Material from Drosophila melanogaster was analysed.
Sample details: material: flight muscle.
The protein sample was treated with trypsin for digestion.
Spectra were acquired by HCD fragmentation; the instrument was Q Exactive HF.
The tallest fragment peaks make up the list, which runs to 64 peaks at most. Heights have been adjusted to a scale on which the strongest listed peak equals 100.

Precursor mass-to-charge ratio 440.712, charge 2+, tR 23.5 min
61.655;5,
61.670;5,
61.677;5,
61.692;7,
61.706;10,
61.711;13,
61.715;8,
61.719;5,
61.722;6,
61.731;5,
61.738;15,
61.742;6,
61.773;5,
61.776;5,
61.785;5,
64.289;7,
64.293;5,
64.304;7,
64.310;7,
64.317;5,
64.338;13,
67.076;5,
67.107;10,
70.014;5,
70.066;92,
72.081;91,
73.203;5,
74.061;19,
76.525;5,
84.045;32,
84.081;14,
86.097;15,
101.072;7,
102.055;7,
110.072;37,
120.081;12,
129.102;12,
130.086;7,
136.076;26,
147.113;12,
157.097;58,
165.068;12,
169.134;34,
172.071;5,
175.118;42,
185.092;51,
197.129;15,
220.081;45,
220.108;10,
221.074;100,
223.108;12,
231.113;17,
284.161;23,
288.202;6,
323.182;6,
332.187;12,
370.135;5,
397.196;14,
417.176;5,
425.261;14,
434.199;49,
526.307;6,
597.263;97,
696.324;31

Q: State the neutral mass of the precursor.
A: A neutral mass of 879.409 Da follows from (m/z − 1.00728) × 2.

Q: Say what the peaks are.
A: [(70.066, "imm(P)"), (72.081, "imm(V)"), (136.076, "imm(Y)"), (157.097, "a2"), (169.134, "int PV-28"), (175.118, "y1"), (185.092, "b2"), (197.129, "int PV"), (284.161, "b3"), (397.196, "y7^2+"), (417.176, "y4-17"), (434.199, "y4"), (597.263, "y5")]

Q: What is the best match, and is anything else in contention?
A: SPVYGSDR
Est. probability: 0.98
Not ruled out: none in contention